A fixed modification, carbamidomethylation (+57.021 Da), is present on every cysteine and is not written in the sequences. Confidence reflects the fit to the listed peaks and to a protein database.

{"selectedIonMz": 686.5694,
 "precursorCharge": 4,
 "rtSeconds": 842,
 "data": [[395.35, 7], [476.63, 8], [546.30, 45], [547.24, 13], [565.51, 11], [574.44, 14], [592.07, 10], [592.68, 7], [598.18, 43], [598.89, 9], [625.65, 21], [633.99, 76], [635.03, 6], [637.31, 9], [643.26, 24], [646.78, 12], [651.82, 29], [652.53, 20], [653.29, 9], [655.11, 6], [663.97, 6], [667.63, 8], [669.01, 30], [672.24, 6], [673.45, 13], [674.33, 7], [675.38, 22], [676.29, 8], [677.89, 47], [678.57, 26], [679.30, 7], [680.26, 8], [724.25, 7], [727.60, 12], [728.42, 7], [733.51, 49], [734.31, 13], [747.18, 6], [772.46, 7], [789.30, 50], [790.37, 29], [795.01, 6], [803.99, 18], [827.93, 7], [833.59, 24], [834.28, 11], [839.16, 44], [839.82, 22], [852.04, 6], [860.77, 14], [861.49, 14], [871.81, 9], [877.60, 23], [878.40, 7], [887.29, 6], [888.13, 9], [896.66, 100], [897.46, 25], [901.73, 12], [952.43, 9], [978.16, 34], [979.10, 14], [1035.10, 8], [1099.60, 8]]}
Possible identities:
- LDGQTPHDERQESINAYNEPNSTK, probability 90%
Modified residues: none; Matched intensity: 48%; Cleavages seen: 7 of 23; Organism: Equus caballus
Peak labels:
- y5, 546.30
- y6, 675.38
- y7, 789.30
- y7^2, 395.35
- y8, 952.43
- y8^2, 476.63
- y22^3, 839.16
- y23^3, 877.60
- b15^3, 574.44
- b16^2, 896.66
- b16^3, 598.18
- b17^2, 978.16
- b17^3, 652.53
- b18^2, 1035.10
- b19^2, 1099.60
- b14-H2O^2, 795.01
- b15-H2O^2, 852.04
- b19^3 or y13^2, 733.51
- b14^2 or b21^3, 803.99
- y5+i, 547.24
- y6+i, 676.29
- y7+i, 790.37

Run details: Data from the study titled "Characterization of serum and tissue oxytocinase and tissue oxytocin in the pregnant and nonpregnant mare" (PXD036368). organism=Equus caballus. Proteins were subjected to digestion with trypsin. Data acquired on Orbitrap Fusion. Fragment tolerance: 0.5 m/z.